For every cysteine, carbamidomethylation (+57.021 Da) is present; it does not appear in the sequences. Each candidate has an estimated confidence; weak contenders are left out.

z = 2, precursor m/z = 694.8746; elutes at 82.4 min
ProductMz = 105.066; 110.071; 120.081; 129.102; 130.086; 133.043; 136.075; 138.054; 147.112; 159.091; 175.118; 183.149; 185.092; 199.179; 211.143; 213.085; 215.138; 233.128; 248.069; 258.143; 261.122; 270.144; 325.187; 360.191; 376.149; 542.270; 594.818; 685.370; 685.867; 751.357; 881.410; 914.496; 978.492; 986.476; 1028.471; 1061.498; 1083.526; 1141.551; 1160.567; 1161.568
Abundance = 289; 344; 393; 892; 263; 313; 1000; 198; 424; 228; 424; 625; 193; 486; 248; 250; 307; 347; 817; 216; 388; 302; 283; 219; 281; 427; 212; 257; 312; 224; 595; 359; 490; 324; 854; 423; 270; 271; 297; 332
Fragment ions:
y1-H2O	129.102
y8	978.492
y1	147.112
y8-CH4SO	914.496
prec-H2O++	685.867
y1-NH3	130.086
y6	751.357
y2-H2O	258.143
y10++	594.818
Putative IDs:
- LSPINIQM(+15.99)LSEK [0.90]
Modifications: oxidation on M8; Chemical formula: C60H105N15O20S; Calculated mass: 1387.7381 Da; Precursor error: -2.5 ppm; Share of listed intensity explained: 22%; Backbone bonds with an ion: 4 of 11; Taxon: Mytilus edulis; Observed mass: 1387.735 Da

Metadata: The specimen is from Mytilus edulis. Sample conditions: material: digestive gland mitochondria; extract: phosphoprotein enrichment; treatment: normoxic control. Digestion protease: trypsin. The instrument used was Q Exactive.